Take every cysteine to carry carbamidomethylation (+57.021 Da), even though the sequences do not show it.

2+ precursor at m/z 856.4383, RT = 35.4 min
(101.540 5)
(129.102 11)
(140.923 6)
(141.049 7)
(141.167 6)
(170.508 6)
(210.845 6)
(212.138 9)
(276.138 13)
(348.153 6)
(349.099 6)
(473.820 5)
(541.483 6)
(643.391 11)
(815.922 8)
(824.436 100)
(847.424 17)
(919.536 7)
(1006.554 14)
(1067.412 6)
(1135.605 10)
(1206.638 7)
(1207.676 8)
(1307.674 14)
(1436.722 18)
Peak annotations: 643.391 -> y6 | 919.536 -> y8 +YL | 1006.554 -> y9 +S | 1135.605 -> y10 +E | 1206.638 -> y11 +A | 1307.674 -> y12 +T | 1436.722 -> y13 +E | 276.138 -> b2 +M[+15.9949]K | 129.102 -> y1-H2O | 212.138 -> b2-CH4SO | 824.436 -> precursor-CH4SO(2+) | 847.424 -> precursor-H2O(2+)
Putative peptide: M[+15.9949]KETAESYLGRPVSK (prob. 0.99)
Mods: oxidation on M1
Bond coverage: 7 of 14
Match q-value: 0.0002
Protein: Uncharacterized protein (AXG93_1962s1700, A0A176WF98)
Organism: Marchantia polymorpha

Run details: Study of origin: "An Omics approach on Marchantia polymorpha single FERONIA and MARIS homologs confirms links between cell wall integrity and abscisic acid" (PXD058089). Biological source: Marchantia polymorpha. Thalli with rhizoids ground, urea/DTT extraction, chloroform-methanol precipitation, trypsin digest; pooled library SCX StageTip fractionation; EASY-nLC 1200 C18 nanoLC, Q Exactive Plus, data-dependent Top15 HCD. Recorded for this sample: run type: fraction series; material: thallus with rhizoids; pooled conditions: Tak-1, Tak-2, Mpfer-1, Mpmri-1; extract: strong cation exchange fractionation; fraction: SCX fraction 8. Digestion enzyme: trypsin. The mass spectrometer used was Q Exactive Plus, with HCD as the fragmentation method.